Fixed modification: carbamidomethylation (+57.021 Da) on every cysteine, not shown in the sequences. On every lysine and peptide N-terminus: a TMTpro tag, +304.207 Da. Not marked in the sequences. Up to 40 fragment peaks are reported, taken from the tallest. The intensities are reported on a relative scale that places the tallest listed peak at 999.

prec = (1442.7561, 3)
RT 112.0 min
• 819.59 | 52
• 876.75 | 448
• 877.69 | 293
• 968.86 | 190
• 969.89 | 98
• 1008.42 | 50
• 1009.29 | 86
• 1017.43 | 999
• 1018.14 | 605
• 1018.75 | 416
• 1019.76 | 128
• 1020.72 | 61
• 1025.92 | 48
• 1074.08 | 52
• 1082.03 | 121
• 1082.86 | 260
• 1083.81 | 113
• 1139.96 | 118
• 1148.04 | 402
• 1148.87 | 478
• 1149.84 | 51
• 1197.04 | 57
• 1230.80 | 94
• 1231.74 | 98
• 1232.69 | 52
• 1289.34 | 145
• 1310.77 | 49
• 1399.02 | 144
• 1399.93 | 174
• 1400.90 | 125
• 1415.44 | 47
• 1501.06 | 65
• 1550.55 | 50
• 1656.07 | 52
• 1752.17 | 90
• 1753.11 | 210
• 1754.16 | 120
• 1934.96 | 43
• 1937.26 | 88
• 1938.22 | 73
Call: GTAAENKENLDPSNLMPPPNQTPAPDQPFALSTVR
Reliability: toss-up
Other contenders: none
Fragment matches: b11²⁺ at 876.75; y18²⁺ or b13²⁺ at 968.86; y19-H2O²⁺ at 1008.42; y19²⁺ at 1017.43; y9 at 1018.75; y9 M+1 at 1019.76; b14²⁺ at 1025.92; y20²⁺ at 1082.86; b16²⁺ at 1148.04; y11 at 1230.80; y13 at 1399.02; b11 at 1752.17

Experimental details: Sampled organism(s): Homo sapiens. Experimental condition: strain: Ramos; material: cells. The protease here was trypsin. Fragmented by CID. Fragments were measured at unit resolution, so match them within 0.5 m/z.